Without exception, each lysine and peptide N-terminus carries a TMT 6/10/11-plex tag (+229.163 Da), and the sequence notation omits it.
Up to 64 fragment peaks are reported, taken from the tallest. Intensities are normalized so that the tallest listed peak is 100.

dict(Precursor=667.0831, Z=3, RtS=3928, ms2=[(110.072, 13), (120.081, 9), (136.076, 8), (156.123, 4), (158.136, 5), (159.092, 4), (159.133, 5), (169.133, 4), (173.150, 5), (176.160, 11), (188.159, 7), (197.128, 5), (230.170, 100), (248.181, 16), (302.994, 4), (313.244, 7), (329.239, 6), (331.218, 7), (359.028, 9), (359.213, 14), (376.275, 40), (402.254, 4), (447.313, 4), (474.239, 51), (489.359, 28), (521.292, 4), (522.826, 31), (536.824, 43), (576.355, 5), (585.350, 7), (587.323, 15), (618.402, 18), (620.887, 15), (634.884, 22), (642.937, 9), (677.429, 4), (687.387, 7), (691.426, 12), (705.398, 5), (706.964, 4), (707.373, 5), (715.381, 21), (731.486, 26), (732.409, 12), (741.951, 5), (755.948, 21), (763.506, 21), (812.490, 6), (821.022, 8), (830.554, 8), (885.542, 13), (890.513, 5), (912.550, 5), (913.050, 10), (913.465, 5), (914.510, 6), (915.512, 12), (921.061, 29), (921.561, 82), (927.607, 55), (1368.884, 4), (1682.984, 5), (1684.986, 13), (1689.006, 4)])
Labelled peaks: 169.133 = internal-PV-CO, 197.128 = internal-PV, 230.170 = tag ion, 331.218 = a1, 359.213 = b1, 376.275 = y1, 474.239 = b2, 489.359 = y2, 536.824 = b5 2+, 585.350 = b6 2+, 587.323 = b3, 618.402 = y3, 634.884 = b7 2+, 642.937 = y7 2+, 687.387 = a4, 691.426 = b8 2+, 706.964 = y8 2+, 715.381 = b4, 731.486 = y4, 755.948 = b9 2+, 763.506 = y9 2+, 812.490 = b10 2+, 821.022 = y10 2+, 830.554 = y5, 927.607 = y6
Peptide call: EDLQKPVLELK, high, 99%
Elemental formula: C83[13C]12H162N17[15N]3O25
Theoretical neutral mass: 1998.2334 Da
Intensity explained: 58%

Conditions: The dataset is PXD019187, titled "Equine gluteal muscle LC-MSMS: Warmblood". The sample under study is from Equus caballus. Sample conditions: strain: Warmblood; material: gluteus medius muscle; mixed groups: myofibrillar myopathy and control horses in one TMT10 set; extract: RIPA buffer protein extract, tryptic peptides. The digestion used trypsin. Note that the instrument was Q Exactive HF.